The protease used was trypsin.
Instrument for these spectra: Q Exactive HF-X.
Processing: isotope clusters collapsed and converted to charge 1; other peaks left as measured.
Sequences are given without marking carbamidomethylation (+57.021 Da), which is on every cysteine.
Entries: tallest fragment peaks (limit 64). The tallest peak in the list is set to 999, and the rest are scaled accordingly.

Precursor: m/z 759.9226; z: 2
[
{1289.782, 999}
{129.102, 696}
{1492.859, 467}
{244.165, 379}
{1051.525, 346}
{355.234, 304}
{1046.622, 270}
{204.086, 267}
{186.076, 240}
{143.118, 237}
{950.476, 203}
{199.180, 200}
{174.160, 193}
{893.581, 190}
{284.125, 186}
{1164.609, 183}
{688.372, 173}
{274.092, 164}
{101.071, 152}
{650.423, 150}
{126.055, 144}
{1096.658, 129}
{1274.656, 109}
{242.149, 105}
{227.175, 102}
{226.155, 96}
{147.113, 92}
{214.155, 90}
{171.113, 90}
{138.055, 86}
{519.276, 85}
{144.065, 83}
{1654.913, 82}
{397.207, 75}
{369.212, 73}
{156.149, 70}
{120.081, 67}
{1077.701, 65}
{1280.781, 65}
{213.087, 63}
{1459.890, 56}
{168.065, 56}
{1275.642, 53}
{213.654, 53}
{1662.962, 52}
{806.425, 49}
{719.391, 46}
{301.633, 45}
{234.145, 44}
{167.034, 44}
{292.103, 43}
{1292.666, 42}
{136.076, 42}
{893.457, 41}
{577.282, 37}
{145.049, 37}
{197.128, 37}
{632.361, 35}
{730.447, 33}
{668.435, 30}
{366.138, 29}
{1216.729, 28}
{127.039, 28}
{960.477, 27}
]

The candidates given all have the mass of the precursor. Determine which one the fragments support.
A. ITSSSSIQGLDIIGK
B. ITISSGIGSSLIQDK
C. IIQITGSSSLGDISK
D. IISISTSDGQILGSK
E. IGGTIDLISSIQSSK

Choose C, IIQITGSSSLGDISK.

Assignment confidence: near certain, 99%
Fragment ions: 147.113 (y1+), 234.145 (y2+), 519.276 (y5+), 632.361 (y6+), 719.391 (y7+), 806.425 (y8+), 893.457 (y9+), 950.476 (y10+), 1051.525 (y11+), 1164.609 (y12+), 1292.666 (y13+), 227.175 (b2+), 355.234 (b3+), 129.102 (y1-H2O+), 1274.656 (y13-H2O+), 1275.642 (y13-NH3+), 199.180 (a2+), 101.071 (Q immonium)